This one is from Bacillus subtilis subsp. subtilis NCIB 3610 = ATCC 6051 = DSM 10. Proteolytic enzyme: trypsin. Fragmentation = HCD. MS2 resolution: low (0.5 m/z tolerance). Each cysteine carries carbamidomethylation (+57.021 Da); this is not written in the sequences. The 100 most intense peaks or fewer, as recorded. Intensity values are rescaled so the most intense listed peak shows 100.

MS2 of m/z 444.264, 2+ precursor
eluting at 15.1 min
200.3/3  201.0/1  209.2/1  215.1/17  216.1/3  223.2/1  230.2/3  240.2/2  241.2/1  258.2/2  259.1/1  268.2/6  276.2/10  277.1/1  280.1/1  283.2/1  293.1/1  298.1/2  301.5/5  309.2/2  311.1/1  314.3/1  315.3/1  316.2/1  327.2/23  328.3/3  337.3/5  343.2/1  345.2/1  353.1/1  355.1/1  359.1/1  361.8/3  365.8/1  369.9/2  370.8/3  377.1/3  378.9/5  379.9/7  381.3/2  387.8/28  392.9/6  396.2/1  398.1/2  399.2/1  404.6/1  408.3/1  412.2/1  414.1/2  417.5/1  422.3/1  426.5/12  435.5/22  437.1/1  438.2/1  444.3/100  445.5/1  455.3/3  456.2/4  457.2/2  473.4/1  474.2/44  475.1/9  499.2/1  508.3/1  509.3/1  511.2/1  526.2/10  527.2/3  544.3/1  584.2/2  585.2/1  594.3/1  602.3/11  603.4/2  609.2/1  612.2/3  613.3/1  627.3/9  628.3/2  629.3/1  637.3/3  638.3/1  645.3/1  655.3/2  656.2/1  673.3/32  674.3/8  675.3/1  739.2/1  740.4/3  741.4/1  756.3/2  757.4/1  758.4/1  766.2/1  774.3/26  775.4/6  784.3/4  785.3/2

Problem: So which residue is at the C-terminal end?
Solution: Residue: glutamate (E).

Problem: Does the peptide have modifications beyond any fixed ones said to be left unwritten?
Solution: No reportable modification.

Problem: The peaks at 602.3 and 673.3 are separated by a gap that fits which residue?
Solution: The spacing comes out at 71.0. That corresponds to alanine (A), residue mass 71.0.

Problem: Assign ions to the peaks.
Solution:
276.2 → y2 +KE
377.1 → y3 +T
474.2 → y4 +P
602.3 → y5 +K
673.3 → y6 +A
337.3 → y6^2+
774.3 → y7 +T
387.8 → y7^2+
215.1 → b2 +LT
414.1 → b4 +AK
511.2 → b5 +P
740.4 → b7 +TK
359.1 → y3-H2O
456.2 → y4-H2O
655.3 → y6-H2O
756.3 → y7-H2O
268.2 → b3-H2O
396.2 → b4-H2O
594.3 → b6-H2O
435.5 → precursor-H2O^2+
475.1 → y4 isotope
603.4 → y5 isotope
674.3 → y6 isotope
741.4 → b7 isotope
757.4 → y7-H2O isotope
775.4 → y7 isotope

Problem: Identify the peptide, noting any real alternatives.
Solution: LTAKPTKE (0.99)

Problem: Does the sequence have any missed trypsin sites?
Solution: 1 missed: after K7.

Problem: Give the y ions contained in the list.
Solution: y2, y3, y4, y5, y6 and y7.

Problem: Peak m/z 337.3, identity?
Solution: m/z 337.3 is identified as y6^2+, representing the last 6 residues (AKPTKE), charge 2+.

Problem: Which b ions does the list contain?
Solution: b2, b4, b5 and b7.